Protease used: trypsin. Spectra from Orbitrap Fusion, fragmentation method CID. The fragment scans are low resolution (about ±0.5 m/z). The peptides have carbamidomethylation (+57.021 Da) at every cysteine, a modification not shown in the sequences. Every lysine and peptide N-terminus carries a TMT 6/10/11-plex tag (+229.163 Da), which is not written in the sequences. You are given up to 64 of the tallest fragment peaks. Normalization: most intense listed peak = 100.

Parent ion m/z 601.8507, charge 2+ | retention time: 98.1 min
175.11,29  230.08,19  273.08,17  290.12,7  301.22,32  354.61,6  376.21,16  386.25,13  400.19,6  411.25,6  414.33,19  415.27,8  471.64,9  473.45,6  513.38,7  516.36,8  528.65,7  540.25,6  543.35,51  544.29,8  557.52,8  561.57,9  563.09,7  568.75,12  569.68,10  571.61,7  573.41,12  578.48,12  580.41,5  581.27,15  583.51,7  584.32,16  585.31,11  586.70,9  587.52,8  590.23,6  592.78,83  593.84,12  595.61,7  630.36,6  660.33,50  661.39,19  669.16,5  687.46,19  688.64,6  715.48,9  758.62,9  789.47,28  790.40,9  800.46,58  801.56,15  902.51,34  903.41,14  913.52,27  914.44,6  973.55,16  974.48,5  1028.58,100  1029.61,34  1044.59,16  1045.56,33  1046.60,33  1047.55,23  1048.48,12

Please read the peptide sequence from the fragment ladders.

Converting the precursor at m/z 601.8507 (2+) to neutral mass gives 1201.687 Da.

y-ion ladder, read starting at the C-terminus, from H2O plus a proton (19.018):
y1 175.11: +156.09 = R
y2 290.12: +115.01 = D
y4 516.36: +226.24 = tentatively E + P, or L/I + L/I, order unknown
y5 573.41: +57.05 = G
y6 660.33: +86.92 = S
y7 789.47: +129.14 = E
y8 902.51: +113.04 = L/I
Final y -> MH+: 300.18 = A with the terminal +229.16

b fragments, read from the N-terminus, starting with one proton (1.007):
b1 301.22: +300.21 = A with the terminal +229.16
b2 414.33: +113.11 = L/I
b3 543.35: +129.02 = E
b4 630.36: +87.01 = S
b5 687.46: +57.10 = G
b6 800.46: +113.00 = L/I
b7 913.52: +113.06 = L/I
b8 1028.58: +115.06 = D
Mass difference, last b ion to MH+ minus H2O: 156.10 = R

Peptide matched to the spectrum: AIESGILDR, computed mass 1201.687 Da. Telling L from I takes more than these masses.

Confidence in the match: high, 99%
Matched peaks: 175.11 -> y1, 273.08 -> y2-NH3 or a1, 290.12 -> y2, 301.22 -> b1, 386.25 -> y3-NH3 or a2, 414.33 -> b2, 516.36 -> y4, 543.35 -> b3, 544.29 -> b3 M+1, 573.41 -> y5, 592.78 -> precursor-H2O^2, 630.36 -> b4, 660.33 -> y6, 661.39 -> y6 M+1, 687.46 -> b5, 688.64 -> b5 M+1, 789.47 -> y7, 790.40 -> y7 M+1, 800.46 -> b6, 801.56 -> b6 M+1, 902.51 -> y8, 903.41 -> y8 M+1, 913.52 -> b7, 914.44 -> b7 M+1, 1028.58 -> b8, 1029.61 -> b8 M+1